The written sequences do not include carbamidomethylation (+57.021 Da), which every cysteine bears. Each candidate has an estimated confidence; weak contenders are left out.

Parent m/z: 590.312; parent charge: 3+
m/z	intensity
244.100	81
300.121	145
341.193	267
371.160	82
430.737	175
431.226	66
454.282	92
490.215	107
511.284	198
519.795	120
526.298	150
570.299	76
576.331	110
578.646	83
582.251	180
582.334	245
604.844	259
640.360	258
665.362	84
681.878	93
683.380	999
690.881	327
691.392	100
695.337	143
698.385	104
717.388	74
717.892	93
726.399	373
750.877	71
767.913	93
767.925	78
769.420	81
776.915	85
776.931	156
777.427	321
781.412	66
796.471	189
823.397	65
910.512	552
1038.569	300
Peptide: DTTATAGLQNLTQLHGK, 99%
Chemical formula: C74H125N23O27
Intensity explained: 73%
Backbone bonds with an ion: 13 of 16
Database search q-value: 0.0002
Organism: Candidatus Lokiarchaeum
Precursor neutral mass: 1767.914 Da
Residues whose order the peaks leave open: D1-T2, H15-K17
Ions assigned: 300.121 (b3-18); 341.193 (y3); 371.160 (b4-18); 454.282 (y4); 490.215 (b5); 511.284 (y9-17^2); 519.795 (y9^2); 576.331 (y10^2); 582.334 (y5); 604.844 (y11^2); 640.360 (y12^2); 665.362 (y6-18); 681.878 (y13-18^2); 683.380 (y6); 690.881 (y13^2); 717.388 (y14-18^2); 717.892 (y14-17^2); 726.399 (y14^2); 767.925 (y15-18^2); 776.931 (y15^2); 796.471 (y7); 910.512 (y8); 1038.569 (y9)

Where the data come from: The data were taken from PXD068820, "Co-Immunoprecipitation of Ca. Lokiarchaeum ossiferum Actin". Organism(s): Candidatus Lokiarchaeum ossiferum. Recorded for this sample: material: formaldehyde-crosslinked cell lysate; treatment: anti-Lokiactin antibody pull-down; extract: immunoprecipitation, on-bead digest. Protein digestion was performed with trypsin. What were the spectra measured on? timsTOF HT.